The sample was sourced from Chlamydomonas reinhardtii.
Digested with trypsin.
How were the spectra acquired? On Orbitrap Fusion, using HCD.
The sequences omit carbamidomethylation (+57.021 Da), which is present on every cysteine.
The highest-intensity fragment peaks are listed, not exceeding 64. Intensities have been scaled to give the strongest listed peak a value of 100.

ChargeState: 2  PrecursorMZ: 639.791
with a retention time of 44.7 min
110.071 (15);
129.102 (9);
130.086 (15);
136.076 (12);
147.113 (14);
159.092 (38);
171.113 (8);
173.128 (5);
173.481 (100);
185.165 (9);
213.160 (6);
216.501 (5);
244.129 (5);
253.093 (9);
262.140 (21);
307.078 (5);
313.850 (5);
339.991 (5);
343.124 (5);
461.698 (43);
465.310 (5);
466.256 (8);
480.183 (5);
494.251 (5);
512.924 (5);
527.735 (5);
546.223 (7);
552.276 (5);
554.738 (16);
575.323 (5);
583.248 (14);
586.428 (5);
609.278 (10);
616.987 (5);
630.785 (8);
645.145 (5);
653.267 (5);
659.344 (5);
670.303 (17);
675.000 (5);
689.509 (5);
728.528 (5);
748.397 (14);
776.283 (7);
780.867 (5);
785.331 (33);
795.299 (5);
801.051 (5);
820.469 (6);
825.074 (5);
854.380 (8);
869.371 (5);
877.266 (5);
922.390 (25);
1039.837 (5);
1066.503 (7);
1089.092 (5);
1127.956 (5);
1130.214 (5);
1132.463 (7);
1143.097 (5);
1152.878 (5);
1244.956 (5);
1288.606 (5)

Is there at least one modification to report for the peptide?
No modification to report.

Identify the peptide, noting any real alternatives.
1. LGWHDSGTYDK: near certain, 99%

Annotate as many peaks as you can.
461.698	y8++
159.092	imm. W
785.331	y7
922.390	y8
262.140	y2
670.303	y6
554.738	y9++
110.071	imm. H
130.086	y1-NH3
583.248	y10++
147.113	y1
136.076	imm. Y
609.278	b5
253.093	int(HD)
129.102	y1-H2O
171.113	b2
854.380	b8
630.785	p-H2O++
466.256	a4
1132.463	b10
546.223	y9-NH3++
494.251	b4
244.129	y2-H2O

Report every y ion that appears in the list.
y1, y2, y6, y7, y8, y9 and y10.

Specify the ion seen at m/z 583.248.
Assignment for m/z 583.248: y10++, i.e. the last 10 residues (GWHDSGTYDK), charge 2+.

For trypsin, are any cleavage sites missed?
It has none.